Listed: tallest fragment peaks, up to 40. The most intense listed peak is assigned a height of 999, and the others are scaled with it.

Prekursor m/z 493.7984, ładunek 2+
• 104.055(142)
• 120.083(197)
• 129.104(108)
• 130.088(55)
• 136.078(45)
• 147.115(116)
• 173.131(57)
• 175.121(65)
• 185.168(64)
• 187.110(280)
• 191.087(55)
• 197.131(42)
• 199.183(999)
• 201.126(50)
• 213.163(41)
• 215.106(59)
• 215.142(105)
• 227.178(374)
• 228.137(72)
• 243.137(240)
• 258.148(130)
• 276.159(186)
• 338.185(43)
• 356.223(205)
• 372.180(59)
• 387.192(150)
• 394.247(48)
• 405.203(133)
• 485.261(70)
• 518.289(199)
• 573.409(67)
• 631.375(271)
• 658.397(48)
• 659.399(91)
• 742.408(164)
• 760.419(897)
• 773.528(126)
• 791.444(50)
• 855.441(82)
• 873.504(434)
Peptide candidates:
1) ILELLEEK [50%]
2) IIELLEEK [50%]
The sequence fits with Ile and with Leu.
Observed mass: 985.582 Da
Annotation (top candidate): 129.104 is y1-H2O | 130.088 is y1-NH3 | 147.115 is y1 | 199.183 is a2 | 215.142 is int LE-CO | 227.178 is b2 | 243.137 is int LE | 258.148 is y2-H2O | 276.159 is y2 | 356.223 is b3 | 372.180 is int LEE | 387.192 is y3-H2O | 405.203 is y3 | 518.289 is y4 | 631.375 is y5 | 742.408 is y6-H2O | 760.419 is y6 | 873.504 is y7

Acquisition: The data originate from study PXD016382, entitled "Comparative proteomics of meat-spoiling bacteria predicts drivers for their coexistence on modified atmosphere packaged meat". Conditions of this sample: material: bacterial cells; medium: meat simulation medium; time: exponential growth phase. The peptides come from proteins digested with trypsin. Instrument and fragmentation method: Q Exactive HF-X, HCD.